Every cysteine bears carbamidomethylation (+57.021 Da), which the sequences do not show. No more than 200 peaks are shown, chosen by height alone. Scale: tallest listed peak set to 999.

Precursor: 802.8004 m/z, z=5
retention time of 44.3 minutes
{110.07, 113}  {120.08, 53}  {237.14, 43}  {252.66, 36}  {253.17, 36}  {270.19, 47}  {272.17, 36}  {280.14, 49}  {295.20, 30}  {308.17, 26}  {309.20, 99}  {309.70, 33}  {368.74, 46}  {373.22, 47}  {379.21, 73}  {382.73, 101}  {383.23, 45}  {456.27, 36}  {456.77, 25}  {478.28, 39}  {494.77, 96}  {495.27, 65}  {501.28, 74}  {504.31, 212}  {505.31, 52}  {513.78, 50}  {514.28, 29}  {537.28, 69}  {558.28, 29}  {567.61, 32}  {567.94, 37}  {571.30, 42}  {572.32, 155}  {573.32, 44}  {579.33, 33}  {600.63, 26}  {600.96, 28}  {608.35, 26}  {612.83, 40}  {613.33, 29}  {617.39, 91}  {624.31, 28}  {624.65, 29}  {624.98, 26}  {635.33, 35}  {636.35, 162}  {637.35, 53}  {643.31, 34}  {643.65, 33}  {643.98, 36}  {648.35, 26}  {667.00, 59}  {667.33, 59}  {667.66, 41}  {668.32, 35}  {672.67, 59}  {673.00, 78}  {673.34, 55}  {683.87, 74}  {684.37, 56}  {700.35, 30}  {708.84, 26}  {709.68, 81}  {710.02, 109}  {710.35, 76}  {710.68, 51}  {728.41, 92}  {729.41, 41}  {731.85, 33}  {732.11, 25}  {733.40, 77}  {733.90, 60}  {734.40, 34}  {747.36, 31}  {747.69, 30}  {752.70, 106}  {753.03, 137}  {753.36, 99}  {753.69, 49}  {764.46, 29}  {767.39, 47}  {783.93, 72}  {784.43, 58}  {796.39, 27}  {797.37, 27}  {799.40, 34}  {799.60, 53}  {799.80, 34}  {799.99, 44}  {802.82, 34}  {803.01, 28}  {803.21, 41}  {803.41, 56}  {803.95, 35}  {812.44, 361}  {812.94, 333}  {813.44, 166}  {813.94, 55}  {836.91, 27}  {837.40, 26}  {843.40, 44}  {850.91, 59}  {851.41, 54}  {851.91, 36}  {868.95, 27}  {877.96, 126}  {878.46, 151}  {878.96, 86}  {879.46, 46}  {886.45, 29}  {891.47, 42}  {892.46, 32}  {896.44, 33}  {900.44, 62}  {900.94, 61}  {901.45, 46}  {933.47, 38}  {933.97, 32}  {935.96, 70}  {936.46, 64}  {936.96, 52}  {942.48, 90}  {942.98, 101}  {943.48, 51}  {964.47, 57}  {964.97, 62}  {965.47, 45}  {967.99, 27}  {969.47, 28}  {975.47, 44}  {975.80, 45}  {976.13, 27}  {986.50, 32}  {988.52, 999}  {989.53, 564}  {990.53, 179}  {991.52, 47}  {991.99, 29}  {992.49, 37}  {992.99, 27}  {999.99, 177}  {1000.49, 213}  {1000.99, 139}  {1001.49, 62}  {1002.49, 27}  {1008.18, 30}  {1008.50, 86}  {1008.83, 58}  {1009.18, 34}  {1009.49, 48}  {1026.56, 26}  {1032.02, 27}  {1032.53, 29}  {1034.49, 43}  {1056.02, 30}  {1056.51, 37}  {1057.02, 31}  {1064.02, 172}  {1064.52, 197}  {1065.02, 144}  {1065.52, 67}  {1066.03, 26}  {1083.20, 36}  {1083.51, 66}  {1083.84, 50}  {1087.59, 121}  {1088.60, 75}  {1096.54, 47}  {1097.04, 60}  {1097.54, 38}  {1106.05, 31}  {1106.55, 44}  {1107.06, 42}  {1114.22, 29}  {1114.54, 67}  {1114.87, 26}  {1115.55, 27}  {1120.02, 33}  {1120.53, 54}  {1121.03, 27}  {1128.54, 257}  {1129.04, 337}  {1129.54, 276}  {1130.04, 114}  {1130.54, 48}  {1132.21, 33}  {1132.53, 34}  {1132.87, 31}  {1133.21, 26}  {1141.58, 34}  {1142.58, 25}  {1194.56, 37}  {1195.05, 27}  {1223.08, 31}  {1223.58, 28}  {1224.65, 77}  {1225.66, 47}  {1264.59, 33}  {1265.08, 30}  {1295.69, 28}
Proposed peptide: IRPHIFFDDQM[Oxidation]FHVAGAQEMGTVAAHVPYGVAQTPR, probability 99%
Mods: oxidation on M11; Elemental formula: C180H269N51O50S2; Intensity explained: 78%; Bond coverage: 30 of 35; Precursor neutral mass: 4008.966 Da; Order taken from the database: I1-R2, P3-H4, F12-H13, G30-V31, P35-R36
Annotation: 272.17 -> y2 | 373.22 -> y3 | 501.28 -> y4 | 572.32 -> y5 | 728.41 -> y7 | 891.47 -> y8 | 988.52 -> y9 | 494.77 -> y9²⁺ | 1087.59 -> y10 | 1224.65 -> y11 | 612.83 -> y11²⁺ | 1295.69 -> y12 | 648.35 -> y12²⁺ | 683.87 -> y13²⁺ | 733.40 -> y14²⁺ | 783.93 -> y15²⁺ | 812.44 -> y16²⁺ | 877.96 -> y17²⁺ | 942.48 -> y18²⁺ | 1106.05 -> y22²⁺ | 270.19 -> b2 | 504.31 -> b4 | 252.66 -> b4²⁺ | 617.39 -> b5 | 309.20 -> b5²⁺ | 764.46 -> b6 | 382.73 -> b6²⁺ | 456.27 -> b7²⁺ | 1026.56 -> b8 | 513.78 -> b8²⁺ | 1141.58 -> b9 | 571.30 -> b9²⁺ | 635.33 -> b10²⁺ | 708.84 -> b11²⁺ | 850.91 -> b13²⁺ | 567.61 -> b13³⁺ | 900.44 -> b14²⁺ | 600.63 -> b14³⁺ | 935.96 -> b15²⁺ | 624.31 -> b15³⁺ | 964.47 -> b16²⁺ | 643.31 -> b16³⁺ | 999.99 -> b17²⁺ | 667.00 -> b17³⁺ | 1064.02 -> b18²⁺ | 709.68 -> b18³⁺ | 1128.54 -> b19²⁺ | 752.70 -> b19³⁺ | 868.95 -> y17-H2O²⁺ | 933.47 -> y18-H2O²⁺ | 253.17 -> b2-NH3 | 1120.02 -> b19-NH3²⁺ | 1264.59 -> b22-NH3²⁺ | 799.40 -> prec-NH3⁵⁺ | 237.14 -> HV internal | 280.14 -> AAH internal | 308.17 -> HVA internal | 379.21 -> VAAH internal | 110.07 -> H immonium | 120.08 -> F immonium | 309.70 -> b5²⁺ iso1 | 383.23 -> b6²⁺ iso1 | 456.77 -> b7²⁺ iso1 | 495.27 -> y9²⁺ iso1 | 505.31 -> b4 iso1 | 514.28 -> b8²⁺ iso1 | 567.94 -> b13³⁺ iso1 | 573.32 -> y5 iso1 | 600.96 -> b14³⁺ iso1 | 613.33 -> y11²⁺ iso1 | 624.65 -> b15³⁺ iso1 | 624.98 -> b15³⁺ iso2 | 643.65 -> b16³⁺ iso1 | 643.98 -> b16³⁺ iso2 | 667.33 -> b17³⁺ iso1 | 667.66 -> b17³⁺ iso2 | 684.37 -> y13²⁺ iso1 | 710.02 -> b18³⁺ iso1 | 710.35 -> b18³⁺ iso2 | 710.68 -> b18³⁺ iso3 | 729.41 -> y7 iso1 | 733.90 -> y14²⁺ iso1 | 734.40 -> y14²⁺ iso2 | 753.03 -> b19³⁺ iso1 | 753.36 -> b19³⁺ iso2 | 753.69 -> b19³⁺ iso3 | 784.43 -> y15²⁺ iso1 | 799.60 -> prec-NH3⁵⁺ iso1 | 799.80 -> prec-NH3⁵⁺ iso2 | 799.99 -> prec-NH3⁵⁺ iso3 | 812.94 -> y16²⁺ iso1 | 813.44 -> y16²⁺ iso2 | 813.94 -> y16²⁺ iso3 | 851.41 -> b13²⁺ iso1 | 851.91 -> b13²⁺ iso2 | 878.46 -> y17²⁺ iso1 | 878.96 -> y17²⁺ iso2 | 879.46 -> y17²⁺ iso3 | 900.94 -> b14²⁺ iso1 | 901.45 -> b14²⁺ iso2 | 933.97 -> y18-H2O²⁺ iso1 | 936.46 -> b15²⁺ iso1 | 936.96 -> b15²⁺ iso2 | 942.98 -> y18²⁺ iso1 | 943.48 -> y18²⁺ iso2 | 964.97 -> b16²⁺ iso1 | 965.47 -> b16²⁺ iso2 | 989.53 -> y9 iso1 | 990.53 -> y9 iso2 | 1000.49 -> b17²⁺ iso1 | 1000.99 -> b17²⁺ iso2 | 1001.49 -> b17²⁺ iso3 | 1064.52 -> b18²⁺ iso1 | 1065.02 -> b18²⁺ iso2 | 1065.52 -> b18²⁺ iso3 | 1088.60 -> y10 iso1 | 1106.55 -> y22²⁺ iso1 | 1107.06 -> y22²⁺ iso2 | 1129.04 -> b19²⁺ iso1 | 1129.54 -> b19²⁺ iso2 | 1130.04 -> b19²⁺ iso3 | 1142.58 -> b9 iso1 | 1225.66 -> y11 iso1 | 1265.08 -> b22-NH3²⁺ iso1

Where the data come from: The origin of the sample is Homo sapiens. Protease used: trypsin. Fragmentation by HCD.